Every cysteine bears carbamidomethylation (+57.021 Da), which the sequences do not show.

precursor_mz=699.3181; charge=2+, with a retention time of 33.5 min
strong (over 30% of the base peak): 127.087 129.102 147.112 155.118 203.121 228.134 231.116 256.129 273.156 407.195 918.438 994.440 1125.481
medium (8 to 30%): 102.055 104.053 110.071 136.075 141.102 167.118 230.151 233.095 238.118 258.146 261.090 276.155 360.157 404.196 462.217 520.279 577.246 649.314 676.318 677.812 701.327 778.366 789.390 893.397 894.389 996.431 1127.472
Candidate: (carb)-TKMTDEEIMEK (0.99)
Modifications: carbamylation on the N-terminus
Theoretical neutral mass: 1396.6214 Da
Source protein: Serine/threonine-protein kinase PAK 2 (PAK2, Q13177)
Protein's organism: Homo sapiens
Measured neutral mass: 1396.622 Da
Order not fixed by the main ion series: T1-K2
Identified fragments: 102.06 = Imm-E; 104.05 = Imm-M; 129.10 = y(1)-18; 147.11 = y(1); 233.10 = internal MT; 256.13 = b(2)-17; 258.15 = y(2)-18; 261.09 = internal ME; 273.16 = b(2); 276.16 = y(2); 404.20 = b(3); 407.20 = y(3); 520.28 = y(4); 778.37 = y(6); 893.40 = y(7); 994.44 = y(8); 1125.48 = y(9)

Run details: Sample species: Homo sapiens. Sample details: strain: LoVo. Enzymatic digestion was performed using trypsin. Note that fragmentation was by HCD.